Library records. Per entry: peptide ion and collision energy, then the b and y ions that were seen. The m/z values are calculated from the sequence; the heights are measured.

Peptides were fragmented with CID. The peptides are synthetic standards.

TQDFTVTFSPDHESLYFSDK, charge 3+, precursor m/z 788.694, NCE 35
230.114 (0.02) "b2"
345.140 (0.04) "b3"
492.209 (0.02) "b4"
496.240 (0.01) "y4"
563.264 (0.01) "y9 2+"
659.304 (0.01) "y5"
669.304 (0.09) "y11 2+"
692.325 (0.01) "b6"
712.820 (0.12) "y12 2+"
753.331 (0.02) "b13 2+"
772.388 (0.02) "y6"
836.878 (0.21) "y14 2+"
859.420 (0.01) "y7"
886.412 (0.14) "y15 2+"
936.936 (0.22) "y16 2+"
1010.470 (0.22) "y17 2+"
1067.984 (1.00) "y18 2+"
1124.526 (0.01) "b10"
1337.601 (0.01) "y11"

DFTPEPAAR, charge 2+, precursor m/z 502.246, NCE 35
263.103 (0.15) "b2"
320.674 (0.18) "y6 2+"
364.150 (0.57) "b3"
371.198 (0.36) "y7 2+"
414.246 (0.07) "y4"
444.732 (0.02) "y8 2+"
590.246 (0.03) "b5"
640.341 (1.00) "y6"
741.389 (0.18) "y7"

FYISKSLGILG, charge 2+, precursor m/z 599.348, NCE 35
189.123 (0.14) "y2"
311.139 (0.49) "b2"
359.229 (0.08) "y4"
420.237 (0.01) "b7 2+"
424.223 (0.18) "b3"
444.282 (0.04) "y9 2+"
448.747 (0.02) "b8 2+"
472.313 (0.04) "y5"
505.289 (0.21) "b9 2+"
511.255 (0.09) "b4"
525.813 (0.09) "y10 2+"
559.345 (0.08) "y6"
561.832 (0.80) "b10 2+"
639.350 (0.08) "b5"
687.440 (0.12) "y7"
726.382 (0.06) "b6"
774.472 (0.56) "y8"
839.466 (0.28) "b7"
887.556 (1.00) "y9"
896.488 (0.05) "b8"
1009.572 (0.78) "b9"
1050.619 (0.02) "y10"